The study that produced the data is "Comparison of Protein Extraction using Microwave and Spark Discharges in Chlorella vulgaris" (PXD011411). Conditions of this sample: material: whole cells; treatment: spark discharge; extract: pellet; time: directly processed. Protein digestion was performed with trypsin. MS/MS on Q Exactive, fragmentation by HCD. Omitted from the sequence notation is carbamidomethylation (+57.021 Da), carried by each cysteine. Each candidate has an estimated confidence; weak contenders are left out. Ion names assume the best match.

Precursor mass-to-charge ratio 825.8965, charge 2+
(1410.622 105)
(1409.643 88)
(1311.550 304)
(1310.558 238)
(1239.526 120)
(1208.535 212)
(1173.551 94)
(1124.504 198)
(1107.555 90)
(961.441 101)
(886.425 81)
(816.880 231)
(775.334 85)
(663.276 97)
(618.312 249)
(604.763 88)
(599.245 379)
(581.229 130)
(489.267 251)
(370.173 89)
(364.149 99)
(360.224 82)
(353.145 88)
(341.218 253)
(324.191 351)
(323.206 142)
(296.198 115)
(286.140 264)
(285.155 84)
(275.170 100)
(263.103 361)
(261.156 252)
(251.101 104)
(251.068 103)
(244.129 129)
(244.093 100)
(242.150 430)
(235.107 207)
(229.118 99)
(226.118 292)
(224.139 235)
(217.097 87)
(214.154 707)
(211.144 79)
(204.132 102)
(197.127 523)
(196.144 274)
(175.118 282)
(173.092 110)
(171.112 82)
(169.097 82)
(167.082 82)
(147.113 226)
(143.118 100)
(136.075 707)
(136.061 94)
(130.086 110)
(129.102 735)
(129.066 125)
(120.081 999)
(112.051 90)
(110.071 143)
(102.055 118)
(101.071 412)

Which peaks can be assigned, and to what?
- 101.07: a1
- 102.06: imm E
- 129.10: y1-H2O
- 130.09: y1-NH3
- 136.08: imm Y
- 143.12: VA-CO internal
- 147.11: y1
- 171.11: VA internal
- 214.15: a2
- 224.14: b2-H2O
- 229.12: VE internal
- 242.15: b2
- 244.13: y2-NH3
- 261.16: y2
- 286.14: VAD internal
- 323.21: b3-H2O
- 324.19: b3-NH3
- 341.22: b3
- 360.22: y3
- 489.27: y4
- 618.31: y5
- 961.44: y8
- 1124.50: y9
- 1239.53: y10
- 1409.64: y12

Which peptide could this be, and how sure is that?
QLVADYEDVEEVNK
Confidence: 99%

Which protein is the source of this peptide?
Trafficking protein particle complex subunit (D9Q98_004867, A0A9D4YWF8), residues 19 to 32.

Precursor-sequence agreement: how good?
Against the calculated m/z of 825.8965, the error is 0.0 ppm.

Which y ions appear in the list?
y1, y2, y3, y4, y5, y8, y9, y10 and y12.

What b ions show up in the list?
b2 and b3.